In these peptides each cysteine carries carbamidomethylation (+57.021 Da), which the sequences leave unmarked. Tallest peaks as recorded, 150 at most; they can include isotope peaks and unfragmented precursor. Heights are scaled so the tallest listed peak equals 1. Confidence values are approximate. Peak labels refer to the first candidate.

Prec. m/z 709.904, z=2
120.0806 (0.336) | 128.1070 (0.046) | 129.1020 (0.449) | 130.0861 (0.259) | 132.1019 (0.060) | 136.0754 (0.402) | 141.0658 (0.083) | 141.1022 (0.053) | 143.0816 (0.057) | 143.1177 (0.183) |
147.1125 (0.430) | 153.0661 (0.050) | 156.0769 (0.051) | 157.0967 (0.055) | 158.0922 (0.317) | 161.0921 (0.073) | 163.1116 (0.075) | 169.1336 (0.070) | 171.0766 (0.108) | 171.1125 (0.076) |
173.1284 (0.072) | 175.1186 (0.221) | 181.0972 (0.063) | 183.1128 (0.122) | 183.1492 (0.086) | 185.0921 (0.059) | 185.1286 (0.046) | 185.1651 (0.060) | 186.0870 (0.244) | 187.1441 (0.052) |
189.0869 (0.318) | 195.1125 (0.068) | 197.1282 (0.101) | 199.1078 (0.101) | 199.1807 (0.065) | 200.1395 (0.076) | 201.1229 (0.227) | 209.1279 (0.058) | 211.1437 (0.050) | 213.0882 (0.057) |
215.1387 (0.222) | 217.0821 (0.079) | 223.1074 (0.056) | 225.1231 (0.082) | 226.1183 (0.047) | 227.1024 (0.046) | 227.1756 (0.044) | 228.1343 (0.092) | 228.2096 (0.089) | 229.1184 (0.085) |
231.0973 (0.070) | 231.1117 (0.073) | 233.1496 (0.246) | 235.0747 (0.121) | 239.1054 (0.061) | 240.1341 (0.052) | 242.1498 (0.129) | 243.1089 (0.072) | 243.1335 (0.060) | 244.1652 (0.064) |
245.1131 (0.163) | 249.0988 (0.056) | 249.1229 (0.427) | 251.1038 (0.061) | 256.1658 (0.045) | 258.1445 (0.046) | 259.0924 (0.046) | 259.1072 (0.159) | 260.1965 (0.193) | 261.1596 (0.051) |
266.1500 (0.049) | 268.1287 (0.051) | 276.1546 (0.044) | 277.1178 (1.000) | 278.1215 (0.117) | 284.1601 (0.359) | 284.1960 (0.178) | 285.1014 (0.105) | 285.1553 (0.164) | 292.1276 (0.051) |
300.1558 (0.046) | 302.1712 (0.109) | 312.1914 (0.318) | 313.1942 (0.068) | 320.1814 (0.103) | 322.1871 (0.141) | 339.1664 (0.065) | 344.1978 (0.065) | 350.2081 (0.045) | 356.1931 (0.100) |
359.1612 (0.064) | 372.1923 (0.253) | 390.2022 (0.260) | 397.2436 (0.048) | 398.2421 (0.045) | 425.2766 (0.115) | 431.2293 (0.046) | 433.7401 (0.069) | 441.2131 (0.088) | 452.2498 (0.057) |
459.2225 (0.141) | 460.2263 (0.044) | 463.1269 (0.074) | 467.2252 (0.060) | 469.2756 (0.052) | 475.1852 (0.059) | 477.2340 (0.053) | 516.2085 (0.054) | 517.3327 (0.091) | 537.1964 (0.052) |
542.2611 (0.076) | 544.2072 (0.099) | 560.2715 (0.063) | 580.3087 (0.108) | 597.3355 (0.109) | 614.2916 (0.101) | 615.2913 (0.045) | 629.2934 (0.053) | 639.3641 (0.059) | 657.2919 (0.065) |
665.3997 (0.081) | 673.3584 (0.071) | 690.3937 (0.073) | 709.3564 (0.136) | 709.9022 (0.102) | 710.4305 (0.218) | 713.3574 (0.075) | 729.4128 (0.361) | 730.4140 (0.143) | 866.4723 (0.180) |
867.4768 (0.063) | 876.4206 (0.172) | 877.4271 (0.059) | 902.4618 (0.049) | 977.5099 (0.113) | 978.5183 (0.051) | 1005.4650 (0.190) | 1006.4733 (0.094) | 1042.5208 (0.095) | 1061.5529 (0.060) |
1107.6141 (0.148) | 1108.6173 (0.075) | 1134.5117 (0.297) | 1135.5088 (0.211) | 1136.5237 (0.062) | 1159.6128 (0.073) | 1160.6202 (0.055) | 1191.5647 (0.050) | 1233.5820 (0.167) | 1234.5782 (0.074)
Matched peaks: 147.1125 = y1 +K, 260.1965 = y2 +L, 517.3327 = y5 +GTV, 729.4128 = y7 +PD, 866.4723 = y8 +H, 433.7401 = y8²⁺, 1107.6141 = y10 +LQ, 639.3641 = y12²⁺ +GI, 199.1078 = b2 +[Acetyl]-VG, 312.1914 = b3 +I, 425.2766 = b4 +L, 690.3937 = b6 +QH, 1159.6128 = b11, 580.3087 = b11²⁺, 129.1020 = y1-H2O, 130.0861 = y1-NH3, 977.5099 = y9-NH3, 181.0972 = b2-H2O, 171.1125 = a2, 284.1960 = a3, 709.9022 = precursor²⁺, 240.1341 = int. GTV-H2O, 258.1445 = int. GTV, 313.1942 = b3 M+1, 730.4140 = y7 M+1, 867.4768 = y8 M+1, 978.5183 = y9-NH3 M+1, 1108.6173 = y10 M+1, 1160.6202 = b11 M+1
Peptide: [Acetyl]-VGILQHPDGTVLK, 80% or anything else, 20%
Precursor neutral mass: 1417.793 Da

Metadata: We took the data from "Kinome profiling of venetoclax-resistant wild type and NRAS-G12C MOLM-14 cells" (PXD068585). Taxonomy: Homo sapiens. Proteins were digested with trypsin. Which instrument and fragmentation? Q Exactive HF and HCD.